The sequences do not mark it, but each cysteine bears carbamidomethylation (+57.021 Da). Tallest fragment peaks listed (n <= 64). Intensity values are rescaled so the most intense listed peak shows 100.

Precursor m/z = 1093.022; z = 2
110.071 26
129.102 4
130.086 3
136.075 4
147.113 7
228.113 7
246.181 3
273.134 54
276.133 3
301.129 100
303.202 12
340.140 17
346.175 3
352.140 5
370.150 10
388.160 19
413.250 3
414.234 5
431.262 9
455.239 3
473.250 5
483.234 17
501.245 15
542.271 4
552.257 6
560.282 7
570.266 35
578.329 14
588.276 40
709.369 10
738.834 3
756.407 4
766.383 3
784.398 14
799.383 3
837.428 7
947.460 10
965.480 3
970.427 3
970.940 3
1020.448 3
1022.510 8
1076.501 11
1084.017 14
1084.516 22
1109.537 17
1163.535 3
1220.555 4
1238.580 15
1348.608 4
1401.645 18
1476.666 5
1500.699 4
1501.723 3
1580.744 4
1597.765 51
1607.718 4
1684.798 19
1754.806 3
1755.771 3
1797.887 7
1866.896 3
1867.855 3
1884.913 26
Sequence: HYSLSPVYESGQQMFQGVK - 99%
Formula: C98H145N25O30S | Calculated mass: 2184.0310 Da | Explained intensity: 92% | Protein's organism: Homo sapiens | Residues whose order the peaks leave open: H1-Y2
Identified fragments:
imm H	110.071
y1-H2O	129.102
y1-NH3	130.086
imm Y	136.075
y1	147.113
y2	246.181
a2	273.134
internal FQ	276.133
b2	301.129
y3	303.202
b3-H2O	370.150
b3	388.160
y4-H2O	413.250
y4-NH3	414.234
y4	431.262
a4	473.250
b4-H2O	483.234
b4	501.245
a5	560.282
b5-H2O	570.266
y5	578.329
b5	588.276
y6	709.369
b13++	738.834
a7	756.407
b7-H2O	766.383
b7	784.398
y14++	799.383
y7	837.428
b8	947.460
y8	965.480
b17++	970.427
y9	1022.510
b9	1076.501
parent-H2O++	1084.017
parent-NH3++	1084.516
y10	1109.537
b10	1163.535
b11	1220.555
y11	1238.580
b12	1348.608
y12	1401.645
b13	1476.666
y13	1500.699
y14-NH3	1580.744
y14	1597.765
b14	1607.718
y15	1684.798
y16	1797.887
y17-H2O	1866.896
y17	1884.913

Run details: Sample origin: Homo sapiens. The method of fragmentation was HCD.